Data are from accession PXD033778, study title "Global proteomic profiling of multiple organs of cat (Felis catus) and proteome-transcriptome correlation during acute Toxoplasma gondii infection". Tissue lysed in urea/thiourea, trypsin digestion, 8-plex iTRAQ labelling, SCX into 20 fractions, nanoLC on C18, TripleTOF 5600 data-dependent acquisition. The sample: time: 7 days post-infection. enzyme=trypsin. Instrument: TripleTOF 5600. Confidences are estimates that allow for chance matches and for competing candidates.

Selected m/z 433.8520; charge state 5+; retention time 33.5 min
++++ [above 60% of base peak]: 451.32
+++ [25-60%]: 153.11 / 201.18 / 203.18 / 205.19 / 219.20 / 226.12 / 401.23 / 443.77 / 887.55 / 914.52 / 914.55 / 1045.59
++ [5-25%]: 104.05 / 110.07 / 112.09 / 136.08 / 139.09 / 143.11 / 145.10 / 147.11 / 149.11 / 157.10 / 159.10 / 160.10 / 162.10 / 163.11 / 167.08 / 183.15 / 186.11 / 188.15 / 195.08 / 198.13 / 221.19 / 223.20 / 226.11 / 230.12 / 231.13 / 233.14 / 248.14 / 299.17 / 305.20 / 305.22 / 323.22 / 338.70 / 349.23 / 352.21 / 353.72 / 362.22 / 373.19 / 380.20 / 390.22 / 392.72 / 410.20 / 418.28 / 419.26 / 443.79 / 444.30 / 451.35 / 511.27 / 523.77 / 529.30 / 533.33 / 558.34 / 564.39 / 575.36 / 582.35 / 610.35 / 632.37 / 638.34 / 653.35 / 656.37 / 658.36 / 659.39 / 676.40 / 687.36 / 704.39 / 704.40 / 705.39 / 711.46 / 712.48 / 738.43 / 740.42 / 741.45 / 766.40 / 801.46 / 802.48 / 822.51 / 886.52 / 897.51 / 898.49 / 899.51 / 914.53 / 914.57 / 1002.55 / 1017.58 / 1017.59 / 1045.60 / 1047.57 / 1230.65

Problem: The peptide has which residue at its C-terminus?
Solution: K, lysine.

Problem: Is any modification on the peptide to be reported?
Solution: Yes - an iTRAQ 8-plex tag on the N-terminus and an iTRAQ 8-plex tag on K13.

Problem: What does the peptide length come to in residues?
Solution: Residue count: 13.

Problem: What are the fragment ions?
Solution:
451.32 y(1) +K(itraq8)
564.39 y(2) +I
711.46 y(3) +F
419.26 b(1) +(itraq8)-N
575.36 b(2) +R
704.40 b(3) +E
801.46 b(4) +P
401.23 b(4)^2
914.53 b(5) +L
1045.59 b(6) +M
822.51 y(4)-NH3
392.72 b(4)-NH3^2
897.51 b(5)-NH3
676.40 a(3)
1017.58 a(6)
373.19 PQF internal
104.05 immonium M
112.09 immonium R-NH3

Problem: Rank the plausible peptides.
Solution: (itraq8)-NREPLMPSPQFIK(itraq8)
Certainty: almost certain, 99%

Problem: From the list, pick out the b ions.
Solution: b1, b2, b3, b4, b5 and b6.